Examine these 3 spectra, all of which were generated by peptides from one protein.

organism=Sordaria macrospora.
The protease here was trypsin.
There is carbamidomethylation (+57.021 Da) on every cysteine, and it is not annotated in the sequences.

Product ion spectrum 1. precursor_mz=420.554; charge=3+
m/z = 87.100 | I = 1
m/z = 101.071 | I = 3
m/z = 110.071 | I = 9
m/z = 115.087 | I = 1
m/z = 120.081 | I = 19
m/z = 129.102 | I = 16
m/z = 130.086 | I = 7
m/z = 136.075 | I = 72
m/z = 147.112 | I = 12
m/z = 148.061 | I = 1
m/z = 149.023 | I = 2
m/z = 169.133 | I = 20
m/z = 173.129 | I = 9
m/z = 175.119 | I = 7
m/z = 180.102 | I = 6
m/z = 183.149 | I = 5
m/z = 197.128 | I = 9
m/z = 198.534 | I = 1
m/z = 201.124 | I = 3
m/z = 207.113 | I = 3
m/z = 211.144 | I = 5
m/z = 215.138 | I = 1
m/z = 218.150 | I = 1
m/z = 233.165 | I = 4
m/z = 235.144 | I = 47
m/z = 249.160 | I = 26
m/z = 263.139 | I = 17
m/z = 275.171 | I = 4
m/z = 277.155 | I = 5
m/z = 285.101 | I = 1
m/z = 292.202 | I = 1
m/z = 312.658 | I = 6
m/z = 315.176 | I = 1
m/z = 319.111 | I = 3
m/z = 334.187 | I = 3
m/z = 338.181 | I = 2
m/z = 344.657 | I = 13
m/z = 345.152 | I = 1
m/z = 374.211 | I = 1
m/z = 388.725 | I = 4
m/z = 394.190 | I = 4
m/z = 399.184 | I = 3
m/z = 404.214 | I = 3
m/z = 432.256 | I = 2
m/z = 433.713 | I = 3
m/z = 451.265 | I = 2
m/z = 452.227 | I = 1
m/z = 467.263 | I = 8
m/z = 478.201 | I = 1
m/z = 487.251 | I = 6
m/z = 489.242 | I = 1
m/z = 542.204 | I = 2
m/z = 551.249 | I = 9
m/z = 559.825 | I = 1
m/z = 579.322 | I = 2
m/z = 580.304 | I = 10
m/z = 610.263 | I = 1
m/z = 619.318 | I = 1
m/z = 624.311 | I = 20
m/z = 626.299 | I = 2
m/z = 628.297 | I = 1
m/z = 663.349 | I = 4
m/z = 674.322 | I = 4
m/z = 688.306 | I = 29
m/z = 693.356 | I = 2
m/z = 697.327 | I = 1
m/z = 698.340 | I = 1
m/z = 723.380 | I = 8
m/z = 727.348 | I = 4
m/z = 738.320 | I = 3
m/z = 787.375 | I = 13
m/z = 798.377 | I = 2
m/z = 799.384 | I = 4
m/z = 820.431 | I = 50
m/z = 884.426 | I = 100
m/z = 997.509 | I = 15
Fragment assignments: 147.11 (y1 +K), 218.15 (y2 +A), 275.17 (y3 +G), 404.21 (y4 +E), 551.25 (y5 +M[Oxidation]), 688.31 (y6 +H), 344.66 (y6(2+)), 787.38 (y7 +V), 394.19 (y7(2+)), 884.43 (y8 +P), 997.51 (y9 +L), 263.14 (b2 +VY), 129.10 (y1-18), 130.09 (y1-17), 201.12 (y2-17), 487.25 (y5-64), 624.31 (y6-64), 312.66 (y6-64(2+)), 723.38 (y7-64), 820.43 (y8-64), 433.71 (y8-18(2+)), 235.14 (a2), 169.13 (int(PV-28)), 183.15 (int(LP-28)), 197.13 (int(PV)), 211.14 (int(LP)), 249.16 (int(YL-28)), 277.16 (int(YL)), 285.10 (int(HM[Oxidation])), 334.19 (int(PVH)), 610.26 (int(PVHM[Oxidation]E)), 110.07 (imm H), 136.08 (imm Y)
Candidate: VYLPVHM[Oxidation]EGAK
Conf.: confident

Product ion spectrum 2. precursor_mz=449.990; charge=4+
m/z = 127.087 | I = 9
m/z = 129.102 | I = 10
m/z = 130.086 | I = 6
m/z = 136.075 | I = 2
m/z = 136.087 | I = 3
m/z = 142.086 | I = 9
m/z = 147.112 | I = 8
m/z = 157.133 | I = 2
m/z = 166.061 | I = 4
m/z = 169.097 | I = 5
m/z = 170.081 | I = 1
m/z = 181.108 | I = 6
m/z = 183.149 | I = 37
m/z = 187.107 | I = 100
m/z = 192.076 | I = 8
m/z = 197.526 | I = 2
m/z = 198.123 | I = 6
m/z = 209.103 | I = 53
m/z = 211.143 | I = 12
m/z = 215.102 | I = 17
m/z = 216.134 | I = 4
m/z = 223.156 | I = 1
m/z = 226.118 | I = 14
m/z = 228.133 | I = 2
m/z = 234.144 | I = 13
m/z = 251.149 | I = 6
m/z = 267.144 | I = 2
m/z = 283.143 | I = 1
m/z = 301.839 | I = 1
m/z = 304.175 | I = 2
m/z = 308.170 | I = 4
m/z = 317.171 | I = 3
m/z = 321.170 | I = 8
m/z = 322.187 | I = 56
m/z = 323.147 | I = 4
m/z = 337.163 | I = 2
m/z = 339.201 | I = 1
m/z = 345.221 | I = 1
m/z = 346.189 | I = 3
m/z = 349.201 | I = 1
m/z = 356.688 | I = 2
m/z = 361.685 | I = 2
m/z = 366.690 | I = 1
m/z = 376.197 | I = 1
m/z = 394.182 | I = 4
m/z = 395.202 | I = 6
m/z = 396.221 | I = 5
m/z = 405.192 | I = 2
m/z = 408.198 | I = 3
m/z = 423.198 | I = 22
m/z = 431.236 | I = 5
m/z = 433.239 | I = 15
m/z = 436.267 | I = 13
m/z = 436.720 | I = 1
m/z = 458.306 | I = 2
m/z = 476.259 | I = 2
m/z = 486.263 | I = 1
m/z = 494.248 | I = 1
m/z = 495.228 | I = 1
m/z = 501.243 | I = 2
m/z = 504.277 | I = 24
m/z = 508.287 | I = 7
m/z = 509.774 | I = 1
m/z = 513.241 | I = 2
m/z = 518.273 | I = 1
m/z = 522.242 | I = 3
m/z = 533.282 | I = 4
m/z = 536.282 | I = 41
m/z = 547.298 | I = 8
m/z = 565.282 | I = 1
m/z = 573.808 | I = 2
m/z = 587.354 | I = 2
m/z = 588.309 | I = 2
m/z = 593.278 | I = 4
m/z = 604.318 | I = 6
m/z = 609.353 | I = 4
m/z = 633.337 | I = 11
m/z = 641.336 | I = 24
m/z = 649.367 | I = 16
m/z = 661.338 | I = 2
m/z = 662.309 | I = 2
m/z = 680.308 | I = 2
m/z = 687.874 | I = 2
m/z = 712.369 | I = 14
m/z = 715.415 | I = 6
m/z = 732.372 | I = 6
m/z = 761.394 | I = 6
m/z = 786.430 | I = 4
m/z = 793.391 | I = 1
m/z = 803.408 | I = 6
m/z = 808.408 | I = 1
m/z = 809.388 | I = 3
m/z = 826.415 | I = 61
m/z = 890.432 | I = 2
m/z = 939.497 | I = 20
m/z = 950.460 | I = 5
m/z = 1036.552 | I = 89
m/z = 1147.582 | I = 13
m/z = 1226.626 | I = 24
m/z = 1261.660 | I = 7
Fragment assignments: 147.11 (y1 +K), 234.14 (y2 +S), 433.24 (y5 +GAA), 504.28 (y6 +A), 641.34 (y7 +H), 321.17 (y7(2+)), 712.37 (y8 +A), 356.69 (y8(2+)), 826.42 (y9 +N), 939.50 (y10 +I), 1036.55 (y11 +P), 346.19 (y11(3+)), 1261.66 (y13 +PQ), 687.87 (y14(2+) +L), 215.10 (b2 +DV), 423.20 (b4 +AH), 536.28 (b5 +L), 633.34 (b6 +P), 317.17 (b6(2+)), 761.39 (b7 +Q), 486.26 (b9(2+) +PI), 129.10 (y1-18), 130.09 (y1-17), 216.13 (y2-18), 808.41 (y9-18), 809.39 (y9-17), 509.77 (y11-18(2+)), 1147.58 (y12-17), 573.81 (y12-18(2+)), 405.19 (b4-18), 518.27 (b5-18), 187.11 (a2), 395.20 (a4), 508.29 (a5), 181.11 (int(AH-28)), 183.15 (int(LP-28)), 198.12 (int(PQ-28)), 209.10 (int(AH)), 211.14 (int(LP)), 223.16 (int(HL-28)), 226.12 (int(PQ)), 228.13 (int(IN)), 251.15 (int(HL)), 308.17 (int(VAH)), 322.19 (int(AHL)), 323.15 (int(NAH)), 337.16 (int(AHAG)), 339.20 (int(LPQ)), 394.18 (int(NAHA)), 396.22 (int(PINA)), 476.26 (int(HLPQ)), 533.28 (int(PINAH)), 604.32 (int(PINAHA))
Candidate: DVAHLPQPINAHAGAASK
Conf.: confident

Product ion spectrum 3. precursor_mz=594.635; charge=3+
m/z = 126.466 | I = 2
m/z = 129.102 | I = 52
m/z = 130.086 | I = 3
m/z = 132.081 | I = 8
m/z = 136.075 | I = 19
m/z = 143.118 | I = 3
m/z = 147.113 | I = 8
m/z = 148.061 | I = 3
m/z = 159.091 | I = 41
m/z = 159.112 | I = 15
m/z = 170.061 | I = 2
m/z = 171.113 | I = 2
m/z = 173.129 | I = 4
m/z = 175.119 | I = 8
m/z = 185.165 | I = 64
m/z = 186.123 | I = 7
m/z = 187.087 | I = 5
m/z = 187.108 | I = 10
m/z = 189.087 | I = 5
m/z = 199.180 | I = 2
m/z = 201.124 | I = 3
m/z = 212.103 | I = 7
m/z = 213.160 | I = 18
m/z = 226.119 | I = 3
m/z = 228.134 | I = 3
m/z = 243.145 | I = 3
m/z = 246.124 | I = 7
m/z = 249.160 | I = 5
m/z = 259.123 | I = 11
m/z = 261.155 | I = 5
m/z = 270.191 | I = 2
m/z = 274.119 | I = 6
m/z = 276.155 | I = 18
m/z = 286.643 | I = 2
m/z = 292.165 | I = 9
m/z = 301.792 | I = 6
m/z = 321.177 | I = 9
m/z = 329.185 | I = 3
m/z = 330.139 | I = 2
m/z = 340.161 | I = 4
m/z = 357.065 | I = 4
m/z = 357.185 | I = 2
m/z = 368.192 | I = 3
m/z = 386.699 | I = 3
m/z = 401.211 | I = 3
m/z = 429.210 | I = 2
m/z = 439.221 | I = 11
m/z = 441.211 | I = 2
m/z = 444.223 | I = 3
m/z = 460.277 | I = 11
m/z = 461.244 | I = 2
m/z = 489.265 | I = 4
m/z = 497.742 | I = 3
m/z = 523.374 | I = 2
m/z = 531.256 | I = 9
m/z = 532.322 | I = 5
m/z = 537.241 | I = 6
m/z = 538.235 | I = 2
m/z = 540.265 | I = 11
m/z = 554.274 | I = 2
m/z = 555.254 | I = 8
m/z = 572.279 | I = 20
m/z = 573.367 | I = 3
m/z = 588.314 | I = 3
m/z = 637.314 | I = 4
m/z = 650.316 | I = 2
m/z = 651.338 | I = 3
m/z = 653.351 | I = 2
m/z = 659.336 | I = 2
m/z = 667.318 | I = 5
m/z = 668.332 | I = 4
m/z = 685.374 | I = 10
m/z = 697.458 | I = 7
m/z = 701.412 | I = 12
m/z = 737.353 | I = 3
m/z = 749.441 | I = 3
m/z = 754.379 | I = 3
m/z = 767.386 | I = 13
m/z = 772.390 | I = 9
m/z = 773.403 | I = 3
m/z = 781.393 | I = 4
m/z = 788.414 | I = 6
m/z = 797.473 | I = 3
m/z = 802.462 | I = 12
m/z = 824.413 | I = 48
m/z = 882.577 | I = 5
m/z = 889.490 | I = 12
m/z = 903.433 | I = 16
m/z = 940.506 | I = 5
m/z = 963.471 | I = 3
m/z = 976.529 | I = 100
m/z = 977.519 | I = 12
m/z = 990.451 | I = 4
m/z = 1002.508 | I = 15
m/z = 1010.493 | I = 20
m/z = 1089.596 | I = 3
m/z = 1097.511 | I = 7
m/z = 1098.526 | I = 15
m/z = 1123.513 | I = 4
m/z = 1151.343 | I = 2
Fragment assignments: 148.06 (y1 +E), 276.16 (y2 +K), 439.22 (y3 +Y), 540.27 (y4 +T), 653.35 (y5 +L), 767.39 (y7 +GG), 824.41 (y8 +G), 1010.49 (y9 +W), 1097.51 (y10 +S), 243.15 (b3 +GGK), 357.19 (b4 +N), 444.22 (b5 +S), 572.28 (b6 +Q), 286.64 (b6(2+)), 685.37 (b7 +I), 772.39 (b8 +S), 386.70 (b8(2+)), 226.12 (b3-17), 340.16 (b4-17), 554.27 (b6-18), 555.25 (b6-17), 668.33 (b7-17), 754.38 (b8-18), 228.13 (int(GGL)), 330.14 (int(NSQ)), 136.08 (imm Y), 159.09 (imm W)
Candidate: GGKNSQISWGGGLTYKE
Conf.: confident

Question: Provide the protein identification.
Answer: Formamidase (SMACR_03522, A0A8S9A2L7).

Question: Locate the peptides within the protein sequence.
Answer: DVAHLPQPINAHAGAASK (188-205), VYLPVHMEGAK (240-250), GGKNSQISWGGGLTYKE (425-441).

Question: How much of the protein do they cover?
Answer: Coverage 10% (46/441 residues).